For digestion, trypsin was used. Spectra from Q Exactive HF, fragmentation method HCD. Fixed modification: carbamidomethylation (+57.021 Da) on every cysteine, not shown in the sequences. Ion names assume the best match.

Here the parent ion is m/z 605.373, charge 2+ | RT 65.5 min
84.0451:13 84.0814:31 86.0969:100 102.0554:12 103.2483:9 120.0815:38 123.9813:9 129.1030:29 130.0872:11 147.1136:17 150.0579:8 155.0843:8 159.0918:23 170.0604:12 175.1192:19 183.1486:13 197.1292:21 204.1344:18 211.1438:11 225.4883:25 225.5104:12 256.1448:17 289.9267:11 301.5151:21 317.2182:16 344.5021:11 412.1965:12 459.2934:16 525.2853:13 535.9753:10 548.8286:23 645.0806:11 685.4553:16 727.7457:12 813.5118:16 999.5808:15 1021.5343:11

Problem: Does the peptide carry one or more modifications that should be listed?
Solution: No.

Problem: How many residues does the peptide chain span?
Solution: Number of residues: 11.

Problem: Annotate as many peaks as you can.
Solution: 147.1136 [y1], 204.1344 [y2], 317.2182 [y3], 459.2934 [y5], 685.4553 [y7], 813.5118 [y8], 999.5808 [y9], 548.8286 [y10^2+], 211.1438 [b2], 525.2853 [b4], 129.1030 [y1-H2O], 130.0872 [y1-NH3], 183.1486 [a2], 412.1965 [int PWQ], 84.0451 [Q-NH3 immonium], 84.0814 [K-NH3 immonium], 86.0969 [L/I immonium], 159.0918 [W immonium]

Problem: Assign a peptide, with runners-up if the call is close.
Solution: LPWQLLAAIGK, probability 99%